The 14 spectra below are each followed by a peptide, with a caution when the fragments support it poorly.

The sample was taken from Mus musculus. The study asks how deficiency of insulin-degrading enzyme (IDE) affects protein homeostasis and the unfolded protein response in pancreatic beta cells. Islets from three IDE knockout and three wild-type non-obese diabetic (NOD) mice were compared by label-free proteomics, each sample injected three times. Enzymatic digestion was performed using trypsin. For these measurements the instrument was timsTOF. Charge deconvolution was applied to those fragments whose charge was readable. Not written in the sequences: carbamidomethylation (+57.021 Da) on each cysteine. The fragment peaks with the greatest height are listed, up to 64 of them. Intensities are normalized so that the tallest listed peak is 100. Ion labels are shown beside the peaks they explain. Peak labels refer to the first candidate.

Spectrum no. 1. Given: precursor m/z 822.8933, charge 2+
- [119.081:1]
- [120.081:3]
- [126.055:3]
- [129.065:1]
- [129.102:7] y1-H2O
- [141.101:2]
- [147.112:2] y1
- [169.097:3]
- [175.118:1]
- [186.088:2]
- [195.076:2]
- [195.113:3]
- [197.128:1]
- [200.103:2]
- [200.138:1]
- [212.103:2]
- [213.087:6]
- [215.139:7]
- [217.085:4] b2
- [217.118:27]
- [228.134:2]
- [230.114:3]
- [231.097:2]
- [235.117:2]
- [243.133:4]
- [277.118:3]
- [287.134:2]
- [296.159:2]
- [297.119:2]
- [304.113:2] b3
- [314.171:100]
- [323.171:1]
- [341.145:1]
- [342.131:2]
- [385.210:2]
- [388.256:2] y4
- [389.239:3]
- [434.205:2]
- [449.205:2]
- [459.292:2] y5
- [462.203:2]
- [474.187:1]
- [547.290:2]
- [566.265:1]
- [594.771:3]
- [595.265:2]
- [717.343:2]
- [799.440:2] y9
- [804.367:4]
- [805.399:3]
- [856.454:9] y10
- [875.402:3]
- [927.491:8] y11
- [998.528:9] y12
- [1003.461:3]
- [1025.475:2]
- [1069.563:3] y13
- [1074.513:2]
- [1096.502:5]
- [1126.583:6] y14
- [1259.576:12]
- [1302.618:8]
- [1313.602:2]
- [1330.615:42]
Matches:
* SESSQGAAAGGGPEAGALK: high

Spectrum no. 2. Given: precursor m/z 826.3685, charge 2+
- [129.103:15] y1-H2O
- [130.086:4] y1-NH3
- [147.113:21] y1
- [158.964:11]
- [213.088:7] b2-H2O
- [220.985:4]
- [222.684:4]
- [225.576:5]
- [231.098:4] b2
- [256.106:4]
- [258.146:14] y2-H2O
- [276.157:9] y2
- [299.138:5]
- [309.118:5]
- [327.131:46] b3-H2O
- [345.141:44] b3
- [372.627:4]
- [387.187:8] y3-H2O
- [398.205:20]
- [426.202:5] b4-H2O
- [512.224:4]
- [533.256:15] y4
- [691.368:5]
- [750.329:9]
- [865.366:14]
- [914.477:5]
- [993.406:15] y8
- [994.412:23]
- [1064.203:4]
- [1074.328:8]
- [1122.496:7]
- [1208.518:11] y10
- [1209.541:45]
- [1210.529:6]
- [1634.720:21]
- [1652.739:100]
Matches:
* ETNVSKEDTDQEEK: very high

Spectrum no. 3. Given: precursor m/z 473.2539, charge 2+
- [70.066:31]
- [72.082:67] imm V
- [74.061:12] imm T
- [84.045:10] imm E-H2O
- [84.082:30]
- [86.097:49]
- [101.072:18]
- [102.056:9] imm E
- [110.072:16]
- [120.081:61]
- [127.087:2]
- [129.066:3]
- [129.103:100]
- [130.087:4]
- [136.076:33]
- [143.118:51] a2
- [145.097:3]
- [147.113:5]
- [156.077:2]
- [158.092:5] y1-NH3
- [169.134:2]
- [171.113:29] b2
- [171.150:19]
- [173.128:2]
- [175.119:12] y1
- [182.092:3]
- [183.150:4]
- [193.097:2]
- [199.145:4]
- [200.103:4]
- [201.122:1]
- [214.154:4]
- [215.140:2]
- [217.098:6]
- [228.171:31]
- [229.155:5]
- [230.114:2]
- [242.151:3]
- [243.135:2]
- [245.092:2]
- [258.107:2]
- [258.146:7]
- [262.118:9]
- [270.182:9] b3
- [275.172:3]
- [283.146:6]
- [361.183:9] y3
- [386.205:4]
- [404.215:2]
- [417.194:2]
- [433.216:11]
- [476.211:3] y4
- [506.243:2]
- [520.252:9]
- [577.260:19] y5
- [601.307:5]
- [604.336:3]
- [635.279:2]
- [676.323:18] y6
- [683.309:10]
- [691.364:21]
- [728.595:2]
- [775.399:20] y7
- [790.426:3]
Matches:
* AVVVTDGER: very high

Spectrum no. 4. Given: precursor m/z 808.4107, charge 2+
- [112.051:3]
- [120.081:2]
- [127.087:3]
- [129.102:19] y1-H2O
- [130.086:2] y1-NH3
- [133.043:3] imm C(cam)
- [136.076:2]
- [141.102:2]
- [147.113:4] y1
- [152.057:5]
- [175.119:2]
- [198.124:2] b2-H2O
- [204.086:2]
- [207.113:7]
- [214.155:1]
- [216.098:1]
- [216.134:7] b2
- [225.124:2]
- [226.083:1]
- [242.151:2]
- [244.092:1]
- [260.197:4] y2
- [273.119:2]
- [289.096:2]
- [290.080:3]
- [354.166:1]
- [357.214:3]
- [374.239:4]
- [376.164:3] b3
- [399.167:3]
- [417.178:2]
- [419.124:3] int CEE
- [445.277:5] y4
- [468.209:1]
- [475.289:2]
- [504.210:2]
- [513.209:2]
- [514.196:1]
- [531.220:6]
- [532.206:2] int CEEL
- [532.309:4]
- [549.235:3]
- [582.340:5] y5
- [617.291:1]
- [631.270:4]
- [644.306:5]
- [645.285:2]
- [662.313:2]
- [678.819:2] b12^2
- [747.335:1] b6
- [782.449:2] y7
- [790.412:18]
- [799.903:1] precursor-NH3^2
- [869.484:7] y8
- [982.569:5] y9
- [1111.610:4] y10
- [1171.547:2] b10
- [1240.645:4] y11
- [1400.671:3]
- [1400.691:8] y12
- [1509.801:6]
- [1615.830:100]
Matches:
* SKCEELSSLHGQLK: very high

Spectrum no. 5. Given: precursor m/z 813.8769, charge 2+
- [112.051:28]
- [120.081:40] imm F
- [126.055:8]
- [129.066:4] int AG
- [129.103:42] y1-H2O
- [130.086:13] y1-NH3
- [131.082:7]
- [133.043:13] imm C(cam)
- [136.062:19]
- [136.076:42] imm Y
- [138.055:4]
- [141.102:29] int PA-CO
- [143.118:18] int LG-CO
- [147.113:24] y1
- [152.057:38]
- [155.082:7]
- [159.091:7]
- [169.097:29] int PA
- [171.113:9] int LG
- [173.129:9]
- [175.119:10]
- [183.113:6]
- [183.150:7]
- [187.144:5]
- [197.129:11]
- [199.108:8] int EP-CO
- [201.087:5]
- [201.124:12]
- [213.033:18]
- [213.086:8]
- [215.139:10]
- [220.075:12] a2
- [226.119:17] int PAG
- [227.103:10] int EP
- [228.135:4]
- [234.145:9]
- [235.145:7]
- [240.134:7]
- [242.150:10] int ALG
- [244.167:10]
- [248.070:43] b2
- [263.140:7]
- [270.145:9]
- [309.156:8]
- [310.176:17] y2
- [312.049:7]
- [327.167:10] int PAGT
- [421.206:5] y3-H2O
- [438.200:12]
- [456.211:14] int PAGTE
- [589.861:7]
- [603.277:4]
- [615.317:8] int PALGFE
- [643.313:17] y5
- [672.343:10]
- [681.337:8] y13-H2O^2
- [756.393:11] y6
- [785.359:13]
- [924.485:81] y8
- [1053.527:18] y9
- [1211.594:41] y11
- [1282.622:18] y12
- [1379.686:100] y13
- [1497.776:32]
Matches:
* SCPAGTEPALGFEYK: very high

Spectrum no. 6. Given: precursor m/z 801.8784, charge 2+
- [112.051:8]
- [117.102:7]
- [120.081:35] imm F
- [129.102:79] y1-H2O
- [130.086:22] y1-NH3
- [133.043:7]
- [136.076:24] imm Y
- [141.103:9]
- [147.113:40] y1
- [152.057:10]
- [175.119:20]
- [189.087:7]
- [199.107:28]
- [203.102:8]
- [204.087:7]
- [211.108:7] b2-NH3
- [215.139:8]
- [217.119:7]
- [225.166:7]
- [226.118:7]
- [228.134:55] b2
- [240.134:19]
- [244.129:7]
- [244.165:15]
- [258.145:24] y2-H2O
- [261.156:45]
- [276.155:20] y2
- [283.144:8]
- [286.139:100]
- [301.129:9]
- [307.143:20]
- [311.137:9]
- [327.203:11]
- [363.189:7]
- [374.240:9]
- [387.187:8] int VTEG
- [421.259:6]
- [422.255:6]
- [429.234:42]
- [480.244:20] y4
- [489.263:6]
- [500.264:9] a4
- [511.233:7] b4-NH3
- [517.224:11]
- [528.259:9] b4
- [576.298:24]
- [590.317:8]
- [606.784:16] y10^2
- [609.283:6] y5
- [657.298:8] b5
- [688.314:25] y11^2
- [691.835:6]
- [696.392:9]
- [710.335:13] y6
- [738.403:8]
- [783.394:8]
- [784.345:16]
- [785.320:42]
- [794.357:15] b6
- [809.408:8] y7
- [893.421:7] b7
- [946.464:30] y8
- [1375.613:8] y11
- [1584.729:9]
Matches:
* VQYHEHVTEGFEK: very high

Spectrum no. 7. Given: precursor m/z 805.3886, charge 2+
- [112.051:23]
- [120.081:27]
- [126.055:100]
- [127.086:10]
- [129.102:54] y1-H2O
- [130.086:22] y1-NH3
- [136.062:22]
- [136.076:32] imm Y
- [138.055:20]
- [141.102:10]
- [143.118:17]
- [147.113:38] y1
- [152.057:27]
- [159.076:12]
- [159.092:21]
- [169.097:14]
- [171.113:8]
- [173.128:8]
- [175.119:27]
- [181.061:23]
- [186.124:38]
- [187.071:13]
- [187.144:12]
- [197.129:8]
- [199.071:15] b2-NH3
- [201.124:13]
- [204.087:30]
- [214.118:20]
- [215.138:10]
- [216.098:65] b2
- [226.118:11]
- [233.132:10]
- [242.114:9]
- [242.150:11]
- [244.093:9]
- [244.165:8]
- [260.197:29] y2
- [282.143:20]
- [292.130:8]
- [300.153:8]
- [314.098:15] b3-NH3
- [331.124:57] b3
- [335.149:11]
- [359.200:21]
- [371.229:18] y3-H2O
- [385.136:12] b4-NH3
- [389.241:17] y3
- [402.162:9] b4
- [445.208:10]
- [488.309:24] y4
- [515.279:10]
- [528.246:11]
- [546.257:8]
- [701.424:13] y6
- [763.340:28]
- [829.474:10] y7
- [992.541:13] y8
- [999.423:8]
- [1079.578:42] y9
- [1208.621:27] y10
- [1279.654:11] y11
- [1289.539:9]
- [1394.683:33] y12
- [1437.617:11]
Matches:
* SQDAESYQNVVELK: very high

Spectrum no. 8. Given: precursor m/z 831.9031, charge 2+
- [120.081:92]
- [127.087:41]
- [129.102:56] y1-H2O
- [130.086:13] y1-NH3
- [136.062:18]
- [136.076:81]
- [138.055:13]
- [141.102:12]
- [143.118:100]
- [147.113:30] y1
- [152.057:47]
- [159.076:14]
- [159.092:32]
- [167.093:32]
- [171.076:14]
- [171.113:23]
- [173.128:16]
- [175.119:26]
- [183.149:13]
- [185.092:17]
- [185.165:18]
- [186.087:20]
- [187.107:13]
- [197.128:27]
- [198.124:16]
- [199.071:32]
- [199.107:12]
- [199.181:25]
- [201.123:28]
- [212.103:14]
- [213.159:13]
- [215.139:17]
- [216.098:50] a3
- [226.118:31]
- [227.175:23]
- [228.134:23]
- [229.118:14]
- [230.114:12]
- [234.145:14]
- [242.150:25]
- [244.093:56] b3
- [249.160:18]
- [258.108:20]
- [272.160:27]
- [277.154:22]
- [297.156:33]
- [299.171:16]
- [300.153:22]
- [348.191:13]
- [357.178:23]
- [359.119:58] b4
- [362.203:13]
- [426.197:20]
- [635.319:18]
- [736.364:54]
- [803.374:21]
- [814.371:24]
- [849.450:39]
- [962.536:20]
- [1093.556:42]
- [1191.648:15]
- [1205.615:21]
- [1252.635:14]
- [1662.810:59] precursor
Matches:
* GDADNDMVKIENLTK: low

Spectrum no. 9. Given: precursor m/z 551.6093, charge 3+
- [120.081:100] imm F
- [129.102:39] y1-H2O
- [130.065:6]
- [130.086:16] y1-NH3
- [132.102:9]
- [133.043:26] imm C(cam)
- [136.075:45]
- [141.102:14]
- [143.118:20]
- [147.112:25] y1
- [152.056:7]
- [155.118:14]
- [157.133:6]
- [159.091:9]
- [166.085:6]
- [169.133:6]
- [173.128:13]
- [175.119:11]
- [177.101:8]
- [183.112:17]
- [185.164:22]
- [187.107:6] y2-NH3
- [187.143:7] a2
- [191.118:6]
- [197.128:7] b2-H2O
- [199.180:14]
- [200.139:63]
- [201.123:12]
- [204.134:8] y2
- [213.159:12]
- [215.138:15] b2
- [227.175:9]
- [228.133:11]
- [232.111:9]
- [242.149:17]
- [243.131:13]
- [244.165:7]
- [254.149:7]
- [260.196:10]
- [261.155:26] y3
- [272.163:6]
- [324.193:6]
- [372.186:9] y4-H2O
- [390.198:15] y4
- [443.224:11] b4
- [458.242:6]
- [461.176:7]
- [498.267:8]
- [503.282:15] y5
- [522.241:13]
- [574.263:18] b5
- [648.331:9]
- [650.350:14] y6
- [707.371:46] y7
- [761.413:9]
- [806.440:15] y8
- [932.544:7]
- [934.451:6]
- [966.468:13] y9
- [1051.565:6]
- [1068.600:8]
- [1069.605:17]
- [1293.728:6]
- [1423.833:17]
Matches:
* ITNNMICVGFLEGGK: very high

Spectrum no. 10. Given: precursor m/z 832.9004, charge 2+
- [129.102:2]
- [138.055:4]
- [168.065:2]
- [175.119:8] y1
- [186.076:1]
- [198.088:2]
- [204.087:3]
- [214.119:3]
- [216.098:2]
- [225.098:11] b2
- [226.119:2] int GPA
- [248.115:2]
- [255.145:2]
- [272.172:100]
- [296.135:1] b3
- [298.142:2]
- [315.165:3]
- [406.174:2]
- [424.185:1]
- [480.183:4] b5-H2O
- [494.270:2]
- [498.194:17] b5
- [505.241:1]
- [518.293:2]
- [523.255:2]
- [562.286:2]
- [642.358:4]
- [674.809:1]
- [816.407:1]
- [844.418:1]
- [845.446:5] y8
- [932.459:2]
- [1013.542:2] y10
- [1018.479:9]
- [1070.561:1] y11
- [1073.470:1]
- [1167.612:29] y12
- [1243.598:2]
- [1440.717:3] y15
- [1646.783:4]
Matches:
* HSASDPGPAPVVNSSSR: high

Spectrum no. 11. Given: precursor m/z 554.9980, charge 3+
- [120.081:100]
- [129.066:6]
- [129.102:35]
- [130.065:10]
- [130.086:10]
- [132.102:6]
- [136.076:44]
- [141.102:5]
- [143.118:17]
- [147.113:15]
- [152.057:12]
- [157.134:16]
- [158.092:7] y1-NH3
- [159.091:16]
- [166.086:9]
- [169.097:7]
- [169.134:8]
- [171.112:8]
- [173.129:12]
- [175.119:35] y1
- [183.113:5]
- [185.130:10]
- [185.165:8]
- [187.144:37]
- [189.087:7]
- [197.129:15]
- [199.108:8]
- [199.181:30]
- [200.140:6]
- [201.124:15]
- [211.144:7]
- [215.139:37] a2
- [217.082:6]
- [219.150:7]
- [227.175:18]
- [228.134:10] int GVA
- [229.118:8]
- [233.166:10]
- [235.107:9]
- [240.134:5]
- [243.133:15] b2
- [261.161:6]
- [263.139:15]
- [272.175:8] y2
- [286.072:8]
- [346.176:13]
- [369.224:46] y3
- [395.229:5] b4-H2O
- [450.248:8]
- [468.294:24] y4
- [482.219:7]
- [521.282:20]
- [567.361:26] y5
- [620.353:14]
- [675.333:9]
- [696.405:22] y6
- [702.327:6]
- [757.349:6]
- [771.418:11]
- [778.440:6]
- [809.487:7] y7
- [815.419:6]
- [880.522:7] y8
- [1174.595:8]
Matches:
* EILGLTGVALEVVPPR: very high

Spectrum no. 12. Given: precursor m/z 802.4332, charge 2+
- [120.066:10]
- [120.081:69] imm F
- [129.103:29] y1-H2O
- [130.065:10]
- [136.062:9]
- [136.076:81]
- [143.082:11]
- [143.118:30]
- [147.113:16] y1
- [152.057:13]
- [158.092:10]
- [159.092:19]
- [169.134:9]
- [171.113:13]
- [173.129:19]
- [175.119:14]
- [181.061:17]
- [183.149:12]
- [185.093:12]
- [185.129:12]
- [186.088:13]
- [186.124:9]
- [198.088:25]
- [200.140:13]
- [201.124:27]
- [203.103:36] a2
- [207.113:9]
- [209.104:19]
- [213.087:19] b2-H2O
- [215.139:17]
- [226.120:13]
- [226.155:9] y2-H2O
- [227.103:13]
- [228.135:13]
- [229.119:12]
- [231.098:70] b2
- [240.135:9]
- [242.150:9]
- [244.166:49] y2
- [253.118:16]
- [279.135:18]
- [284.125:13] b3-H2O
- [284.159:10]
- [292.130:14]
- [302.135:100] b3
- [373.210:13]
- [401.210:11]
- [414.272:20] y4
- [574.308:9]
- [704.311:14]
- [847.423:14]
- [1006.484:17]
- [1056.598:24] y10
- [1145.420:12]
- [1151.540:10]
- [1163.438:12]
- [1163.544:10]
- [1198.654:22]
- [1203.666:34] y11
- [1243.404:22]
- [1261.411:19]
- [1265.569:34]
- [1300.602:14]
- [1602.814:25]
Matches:
* TEAVFSEEALIGIPK: very high

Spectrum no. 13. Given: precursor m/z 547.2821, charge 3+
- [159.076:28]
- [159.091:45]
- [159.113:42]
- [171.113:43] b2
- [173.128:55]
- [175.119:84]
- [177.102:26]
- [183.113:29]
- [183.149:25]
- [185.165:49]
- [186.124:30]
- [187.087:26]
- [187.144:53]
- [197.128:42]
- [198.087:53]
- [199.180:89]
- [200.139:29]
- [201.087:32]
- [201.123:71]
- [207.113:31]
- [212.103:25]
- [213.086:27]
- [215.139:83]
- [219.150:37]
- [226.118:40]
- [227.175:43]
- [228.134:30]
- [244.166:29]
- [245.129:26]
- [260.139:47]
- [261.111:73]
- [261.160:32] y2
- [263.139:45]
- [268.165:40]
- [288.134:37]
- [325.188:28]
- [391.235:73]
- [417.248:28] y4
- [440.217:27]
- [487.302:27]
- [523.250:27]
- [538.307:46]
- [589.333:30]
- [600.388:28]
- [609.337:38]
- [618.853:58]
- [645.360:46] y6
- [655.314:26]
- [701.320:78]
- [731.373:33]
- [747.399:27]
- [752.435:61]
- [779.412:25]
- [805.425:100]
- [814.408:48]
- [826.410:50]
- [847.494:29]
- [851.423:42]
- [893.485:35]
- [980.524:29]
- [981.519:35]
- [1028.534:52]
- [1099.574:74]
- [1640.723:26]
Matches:
* LGAVYTEGGFVEGVNK: moderate

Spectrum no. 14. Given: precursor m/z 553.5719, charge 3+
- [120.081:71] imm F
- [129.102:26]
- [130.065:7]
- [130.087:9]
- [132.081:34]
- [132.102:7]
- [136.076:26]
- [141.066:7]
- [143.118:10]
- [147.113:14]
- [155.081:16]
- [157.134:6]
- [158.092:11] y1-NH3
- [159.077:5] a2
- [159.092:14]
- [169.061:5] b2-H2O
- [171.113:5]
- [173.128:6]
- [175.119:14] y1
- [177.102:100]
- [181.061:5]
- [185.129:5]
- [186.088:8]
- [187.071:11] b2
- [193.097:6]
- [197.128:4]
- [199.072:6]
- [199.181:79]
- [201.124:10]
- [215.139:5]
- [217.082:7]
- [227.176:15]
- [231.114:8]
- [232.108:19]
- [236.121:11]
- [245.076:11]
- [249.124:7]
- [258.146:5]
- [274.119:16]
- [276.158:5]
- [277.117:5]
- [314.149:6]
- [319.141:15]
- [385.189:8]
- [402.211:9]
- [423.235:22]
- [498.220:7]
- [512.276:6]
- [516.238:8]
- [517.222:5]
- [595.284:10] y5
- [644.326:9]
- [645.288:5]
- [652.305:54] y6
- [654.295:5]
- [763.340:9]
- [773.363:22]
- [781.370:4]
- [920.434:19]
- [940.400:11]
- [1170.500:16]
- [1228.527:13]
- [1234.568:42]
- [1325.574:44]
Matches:
* GEPGDAGPPGDGGFSGER: low